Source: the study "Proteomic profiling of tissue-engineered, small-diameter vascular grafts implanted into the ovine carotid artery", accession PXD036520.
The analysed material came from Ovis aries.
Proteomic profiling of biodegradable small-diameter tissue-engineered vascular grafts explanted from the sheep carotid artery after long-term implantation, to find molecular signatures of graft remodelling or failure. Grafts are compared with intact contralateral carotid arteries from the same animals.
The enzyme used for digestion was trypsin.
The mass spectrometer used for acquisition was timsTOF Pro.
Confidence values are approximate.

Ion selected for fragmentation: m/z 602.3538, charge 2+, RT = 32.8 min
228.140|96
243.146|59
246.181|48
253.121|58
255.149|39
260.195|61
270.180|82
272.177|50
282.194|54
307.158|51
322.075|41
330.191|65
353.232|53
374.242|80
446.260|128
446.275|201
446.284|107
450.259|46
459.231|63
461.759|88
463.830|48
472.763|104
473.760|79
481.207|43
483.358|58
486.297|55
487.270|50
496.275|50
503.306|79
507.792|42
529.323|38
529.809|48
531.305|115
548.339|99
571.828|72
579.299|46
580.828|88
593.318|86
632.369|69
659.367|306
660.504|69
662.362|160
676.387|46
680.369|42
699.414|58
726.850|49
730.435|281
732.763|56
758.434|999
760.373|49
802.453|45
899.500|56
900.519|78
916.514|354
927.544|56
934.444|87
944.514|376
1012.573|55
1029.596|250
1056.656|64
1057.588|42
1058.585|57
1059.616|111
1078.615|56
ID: GRLGFQVWLK
Est. probability: 0.98
Modified residues: none; Chemical formula: C58H90N16O12; Error: +0.5 ppm; Matched intensity: 45%; Cleavages seen: 5 of 9; Observed mass: 1202.693 Da; Stretches of unproven order: G1-F5
Peak annotations:
228.140|96 = ?
243.146|59 = ?
246.181|48 = ?
253.121|58 = ?
255.149|39 = ?
260.195|61 = y2
270.180|82 = ?
272.177|50 = ?
282.194|54 = ?
307.158|51 = ?
322.075|41 = ?
330.191|65 = b6(2+)
353.232|53 = ?
374.242|80 = ?
446.260|128 = ?
446.275|201 = y3
446.284|107 = ?
450.259|46 = ?
459.231|63 = ?
461.759|88 = ?
463.830|48 = ?
472.763|104 = b8(2+)
473.760|79 = ?
481.207|43 = ?
483.358|58 = ?
486.297|55 = ?
487.270|50 = y8-NH3(2+)
496.275|50 = ?
503.306|79 = ?
507.792|42 = ?
529.323|38 = ?
529.809|48 = ?
531.305|115 = b5
548.339|99 = ?
571.828|72 = ?
579.299|46 = ?
580.828|88 = ?
593.318|86 = ?
632.369|69 = ?
659.367|306 = b6
660.504|69 = ?
662.362|160 = ?
676.387|46 = ?
680.369|42 = ?
699.414|58 = ?
726.850|49 = ?
730.435|281 = a7
732.763|56 = ?
758.434|999 = b7
760.373|49 = ?
802.453|45 = ?
899.500|56 = ?
900.519|78 = ?
916.514|354 = a8
927.544|56 = ?
934.444|87 = ?
944.514|376 = b8
1012.573|55 = ?
1029.596|250 = ?
1056.656|64 = ?
1057.588|42 = b9
1058.585|57 = ?
1059.616|111 = ?
1078.615|56 = ?